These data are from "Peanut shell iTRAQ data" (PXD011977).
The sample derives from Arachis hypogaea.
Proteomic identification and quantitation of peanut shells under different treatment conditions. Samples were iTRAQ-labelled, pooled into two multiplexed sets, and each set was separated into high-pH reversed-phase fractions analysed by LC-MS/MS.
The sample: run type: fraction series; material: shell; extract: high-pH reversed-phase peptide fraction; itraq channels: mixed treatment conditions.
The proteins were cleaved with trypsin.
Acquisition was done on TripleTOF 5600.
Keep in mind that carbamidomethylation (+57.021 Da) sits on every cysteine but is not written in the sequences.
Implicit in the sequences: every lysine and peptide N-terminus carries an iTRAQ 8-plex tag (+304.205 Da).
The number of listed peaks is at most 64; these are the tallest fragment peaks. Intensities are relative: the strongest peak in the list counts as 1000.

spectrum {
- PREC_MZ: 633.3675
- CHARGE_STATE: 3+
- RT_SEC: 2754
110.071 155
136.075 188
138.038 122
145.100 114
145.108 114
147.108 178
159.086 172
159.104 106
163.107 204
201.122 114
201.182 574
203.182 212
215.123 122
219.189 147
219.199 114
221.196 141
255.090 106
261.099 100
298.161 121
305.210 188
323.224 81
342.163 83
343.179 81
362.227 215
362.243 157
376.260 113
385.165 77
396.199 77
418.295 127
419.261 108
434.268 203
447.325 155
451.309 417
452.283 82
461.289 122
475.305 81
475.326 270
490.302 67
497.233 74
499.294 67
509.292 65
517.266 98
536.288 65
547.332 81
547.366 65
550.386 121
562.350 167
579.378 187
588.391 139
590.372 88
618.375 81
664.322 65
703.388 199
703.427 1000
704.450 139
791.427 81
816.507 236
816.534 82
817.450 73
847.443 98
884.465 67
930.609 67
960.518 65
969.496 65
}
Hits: {"GLLDILSGDMQK": "99%"}
PTMs: only the fixed ones; Theoretical neutral mass: 1897.0804 Da; Mass error: +0.1 ppm; Explained intensity: 30%; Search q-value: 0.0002; Precursor neutral mass: 1897.081 Da
Marked peaks:
579.378,y2
969.496,y6
362.227,b1
475.326,b2
588.391,b3
703.427,b4
816.507,b5
562.350,y2-17
703.388,y10-18(2+)
447.325,a2
305.210,whole tag